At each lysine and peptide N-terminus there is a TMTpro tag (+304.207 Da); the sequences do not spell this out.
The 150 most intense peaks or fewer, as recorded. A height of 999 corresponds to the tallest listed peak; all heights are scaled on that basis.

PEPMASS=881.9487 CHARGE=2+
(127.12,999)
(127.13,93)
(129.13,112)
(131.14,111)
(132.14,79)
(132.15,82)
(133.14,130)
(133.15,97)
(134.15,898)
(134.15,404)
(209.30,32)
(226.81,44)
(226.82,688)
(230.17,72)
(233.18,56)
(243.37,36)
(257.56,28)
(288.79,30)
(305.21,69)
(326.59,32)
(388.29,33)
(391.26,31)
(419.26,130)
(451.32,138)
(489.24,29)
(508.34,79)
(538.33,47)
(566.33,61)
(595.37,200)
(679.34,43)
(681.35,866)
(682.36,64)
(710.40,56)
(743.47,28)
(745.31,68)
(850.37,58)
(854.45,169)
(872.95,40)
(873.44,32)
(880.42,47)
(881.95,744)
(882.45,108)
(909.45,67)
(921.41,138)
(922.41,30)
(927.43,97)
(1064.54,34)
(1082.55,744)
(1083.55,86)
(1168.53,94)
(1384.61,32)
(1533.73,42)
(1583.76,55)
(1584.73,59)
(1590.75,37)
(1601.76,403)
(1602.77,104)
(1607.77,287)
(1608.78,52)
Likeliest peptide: NFDPMGSDSGK
Reliability: 0.99
Elemental formula: C63[13C]14H121N15[15N]4O25S
Error: -1.4 ppm
Matched intensity: 72%
Taxon: Bdellovibrio bacteriovorus
Neutral mass: 1761.883 Da
Specificity: one end was not made by the enzyme
Residues whose order the peaks leave open: P4-M5, G6-S7
Marked peaks: 451.32 -> y(1) +K | 508.34 -> y(2) +G | 595.37 -> y(3) +S | 710.40 -> y(4) +D | 854.45 -> y(6) +GS | 1082.55 -> y(8) +PM | 419.26 -> b(1) +N | 566.33 -> b(2) +F | 681.35 -> b(3) +D | 909.45 -> b(5) +PM | 1168.53 -> b(8) +GSD | 1064.54 -> y(8)-H2O | 391.26 -> a(1) | 538.33 -> a(2) | 872.95 -> precursor-H2O^2 | 881.95 -> precursor^2 | 305.21 -> cleaved tag | 127.12 -> reporter ion | 127.13 -> reporter ion | 129.13 -> reporter ion | 131.14 -> reporter ion | 132.14 -> reporter ion | 132.15 -> reporter ion | 133.14 -> reporter ion | 133.15 -> reporter ion | 134.15 -> reporter ion | 134.15 -> reporter ion | 682.36 -> b(3) isotope | 873.44 -> precursor-H2O^2 isotope | 882.45 -> precursor^2 isotope | 1083.55 -> y(8) isotope

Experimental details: Proteins were subjected to digestion with trypsin. Tandem mass spectra were obtained on Orbitrap Fusion Lumos.